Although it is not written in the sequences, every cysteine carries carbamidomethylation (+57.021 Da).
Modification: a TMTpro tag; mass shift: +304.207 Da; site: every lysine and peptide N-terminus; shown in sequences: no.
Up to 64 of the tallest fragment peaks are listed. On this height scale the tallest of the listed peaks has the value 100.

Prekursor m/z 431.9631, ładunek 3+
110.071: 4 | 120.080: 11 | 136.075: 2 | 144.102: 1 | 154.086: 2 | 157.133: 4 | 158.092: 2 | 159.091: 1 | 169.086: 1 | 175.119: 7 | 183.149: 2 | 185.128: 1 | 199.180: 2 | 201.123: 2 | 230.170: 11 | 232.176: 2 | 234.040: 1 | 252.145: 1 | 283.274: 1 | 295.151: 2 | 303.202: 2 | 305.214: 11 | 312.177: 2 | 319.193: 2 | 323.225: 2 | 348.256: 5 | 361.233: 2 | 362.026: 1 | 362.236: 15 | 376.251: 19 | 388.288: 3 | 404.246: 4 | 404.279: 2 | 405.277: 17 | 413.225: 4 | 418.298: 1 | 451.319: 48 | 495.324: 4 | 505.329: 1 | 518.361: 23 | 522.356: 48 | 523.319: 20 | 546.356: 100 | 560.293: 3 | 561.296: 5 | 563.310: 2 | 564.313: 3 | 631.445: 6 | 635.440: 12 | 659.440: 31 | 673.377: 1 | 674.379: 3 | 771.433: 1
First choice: GAIILAK
Confidence: 95%
PTMs: only the fixed ones
Chemical formula: C48[13C]14H110N10[15N]4O14
Monoisotopic mass: 1292.8677 Da
Bond coverage: 5 of 6
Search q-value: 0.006
Observed mass: 1292.867 Da
Residues the ladder does not order: A2-I3
Marked peaks: 451.32 y1 +K, 522.36 y2 +A, 635.44 y3 +L, 362.24 b1 +G, 546.36 b3 +AI, 659.44 b4 +I, 505.33 y2-NH3, 405.28 a2, 518.36 a3, 631.45 a4, 157.13 internal AI-CO, 185.13 internal AI, 305.21 whole tag

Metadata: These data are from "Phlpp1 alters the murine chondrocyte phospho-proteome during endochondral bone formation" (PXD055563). The sample analysed here came from Mus musculus. Sample conditions: material: chondrocytes; extract: total protein (unenriched); fraction: 09. Proteins were digested with trypsin. MS instrument: Orbitrap Fusion Lumos.